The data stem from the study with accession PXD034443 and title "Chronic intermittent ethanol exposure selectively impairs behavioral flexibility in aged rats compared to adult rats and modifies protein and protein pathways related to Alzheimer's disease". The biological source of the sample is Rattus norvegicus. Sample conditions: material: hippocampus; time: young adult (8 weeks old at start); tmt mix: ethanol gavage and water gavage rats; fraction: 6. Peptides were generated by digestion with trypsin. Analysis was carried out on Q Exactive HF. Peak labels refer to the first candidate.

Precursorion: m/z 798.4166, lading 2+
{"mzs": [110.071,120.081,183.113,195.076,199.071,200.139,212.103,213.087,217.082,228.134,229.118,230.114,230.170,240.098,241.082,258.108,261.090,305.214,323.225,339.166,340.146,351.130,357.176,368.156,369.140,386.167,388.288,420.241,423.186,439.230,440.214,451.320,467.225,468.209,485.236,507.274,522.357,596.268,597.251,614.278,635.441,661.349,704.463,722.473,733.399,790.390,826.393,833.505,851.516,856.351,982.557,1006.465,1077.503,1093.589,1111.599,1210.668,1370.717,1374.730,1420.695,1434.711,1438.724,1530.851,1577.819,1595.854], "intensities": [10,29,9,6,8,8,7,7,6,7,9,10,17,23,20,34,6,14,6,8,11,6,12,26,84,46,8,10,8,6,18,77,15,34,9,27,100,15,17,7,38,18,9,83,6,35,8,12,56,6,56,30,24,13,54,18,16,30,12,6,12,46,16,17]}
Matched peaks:
451.320,y1 +K(tmtpro)
522.357,y2 +A
635.441,y3 +L
722.473,y4 +S
851.516,y5 +E
982.557,y6 +M
1111.599,y7 +E
1210.668,y8 +V
258.108,b2 +QE
386.167,b3 +Q
485.236,b4 +V
614.278,b5 +E
704.463,y4-H2O
833.505,y5-H2O
1093.589,y7-H2O
661.349,y9-NH3(2+)
240.098,b2-H2O
241.082,b2-NH3
368.156,b3-H2O
369.140,b3-NH3
467.225,b4-H2O
468.209,b4-NH3
596.268,b5-H2O
597.251,b5-NH3
856.351,b7-H2O
230.114,a2
199.071,internal-ES-H2O
200.139,internal-QV-CO
217.082,internal-ES
228.134,internal-QV
229.118,internal-VE
261.090,internal-EM
339.166,internal-EQV-H2O
357.176,internal-EQV
305.214,tag ion
Rank 1: QEQVEMESLAK(tmtpro) (very strong, 99%)
PTMs: a TMTpro tag on K11; Error: -0.7 ppm; Explained intensity: 68%; Organism: Rattus norvegicus; Measured neutral mass: 1594.819 Da